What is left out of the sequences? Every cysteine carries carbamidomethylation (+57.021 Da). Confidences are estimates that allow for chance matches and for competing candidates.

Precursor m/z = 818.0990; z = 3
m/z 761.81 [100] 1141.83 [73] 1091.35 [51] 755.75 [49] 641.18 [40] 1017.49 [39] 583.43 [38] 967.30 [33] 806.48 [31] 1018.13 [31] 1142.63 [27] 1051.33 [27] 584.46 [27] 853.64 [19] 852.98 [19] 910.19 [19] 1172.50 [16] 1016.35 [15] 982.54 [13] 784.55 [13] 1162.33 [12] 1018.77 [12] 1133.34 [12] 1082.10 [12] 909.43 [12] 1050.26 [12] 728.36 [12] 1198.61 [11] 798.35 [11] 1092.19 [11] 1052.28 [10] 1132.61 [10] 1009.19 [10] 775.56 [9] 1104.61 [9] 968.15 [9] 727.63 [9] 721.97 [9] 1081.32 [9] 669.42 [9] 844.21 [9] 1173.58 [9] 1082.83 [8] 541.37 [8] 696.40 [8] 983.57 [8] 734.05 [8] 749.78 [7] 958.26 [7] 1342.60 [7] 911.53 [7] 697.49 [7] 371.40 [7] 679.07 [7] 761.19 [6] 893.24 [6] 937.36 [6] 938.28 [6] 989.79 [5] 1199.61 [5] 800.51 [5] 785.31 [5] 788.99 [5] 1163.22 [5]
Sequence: AVTFTDLHTADGLKALEQHLSGK, probability 99%
Modified residues: none | Theoretical neutral mass: 2451.2758 Da | Mass error: -0.3 ppm | Bonds covered: 15 of 22 | Residues whose order the peaks leave open: A1-V2, A10-D11, G12-L13, H19-K23
Matched peaks: 541.37 (y5) | 641.18 (y12 2+) | 669.42 (y6) | 734.05 (y14 2+) | 761.81 (y21 3+) | 775.56 (y15-H2O 2+) | 784.55 (y15 2+) | 798.35 (y7) | 852.98 (y16 2+) | 909.43 (y17 2+) | 911.53 (y8) | 967.30 (y18 2+) | 982.54 (y9) | 983.57 (y9 isotope) | 1017.49 (y19 2+) | 1091.35 (y20 2+) | 1132.61 (y21-H2O 2+) | 1141.83 (y21 2+) | 1172.50 (b11) | 1173.58 (b11 isotope) | 1342.60 (b13)

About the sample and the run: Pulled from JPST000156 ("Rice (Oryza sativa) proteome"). Biological source: Oryza sativa. Sample details: material: undifferentiated cultured cells; extract: tryptic digest. The peptides come from proteins digested with trypsin. Instrument for these spectra: LTQ Orbitrap. Fragment masses are of low resolution, good to about 0.5 m/z.